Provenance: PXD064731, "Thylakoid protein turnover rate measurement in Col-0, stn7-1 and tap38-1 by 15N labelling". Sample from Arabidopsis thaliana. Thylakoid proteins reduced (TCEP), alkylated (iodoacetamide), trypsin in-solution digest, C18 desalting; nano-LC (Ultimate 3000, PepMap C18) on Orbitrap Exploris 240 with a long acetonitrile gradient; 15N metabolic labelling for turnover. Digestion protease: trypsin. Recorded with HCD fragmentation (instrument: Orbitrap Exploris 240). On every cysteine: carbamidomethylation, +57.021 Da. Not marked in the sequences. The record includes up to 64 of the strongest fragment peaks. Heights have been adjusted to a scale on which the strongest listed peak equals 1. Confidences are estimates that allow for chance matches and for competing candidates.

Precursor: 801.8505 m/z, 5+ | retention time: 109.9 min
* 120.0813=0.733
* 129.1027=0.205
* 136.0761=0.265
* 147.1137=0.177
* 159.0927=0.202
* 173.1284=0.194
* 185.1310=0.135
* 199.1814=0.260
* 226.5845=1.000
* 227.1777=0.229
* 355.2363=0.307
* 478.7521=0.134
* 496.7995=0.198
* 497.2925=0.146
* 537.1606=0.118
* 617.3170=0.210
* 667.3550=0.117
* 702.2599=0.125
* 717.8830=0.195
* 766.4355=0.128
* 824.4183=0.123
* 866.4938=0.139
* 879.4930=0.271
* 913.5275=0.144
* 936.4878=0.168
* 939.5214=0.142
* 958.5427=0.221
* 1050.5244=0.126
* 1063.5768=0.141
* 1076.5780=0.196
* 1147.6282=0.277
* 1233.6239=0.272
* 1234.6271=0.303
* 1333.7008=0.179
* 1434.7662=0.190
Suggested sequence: IIQLPQGELAAPTNDINTTVALALLTSVAYFYAGLSKK (strong, 90%)
Modifications: none
Formula: C184H298N44O55
Mass error: +7.2 ppm
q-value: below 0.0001
Protein match: ATP synthase subunit a, chloroplastic (atpI, P56758)
Location: 121-158
Stretches of unproven order: L4-E8, L9-V20, A21-L22, A23-L25, S27-V28, Y32-K37
Marked peaks:
120.0813	immonium F
355.2363	b(3)
1147.6282	y(10)
879.4930	b(8)
136.0761	immonium Y
199.1814	a(2)
227.1777	b(2)
958.5427	y(18)^2+
129.1027	y(1)-H2O
1076.5780	y(9)
717.8830	y(13)^2+
1434.7662	y(13)
1333.7008	y(12)
147.1137	y(1)
913.5275	y(8)
866.4938	y(16)^2+
766.4355	y(7)
667.3550	y(12)^2+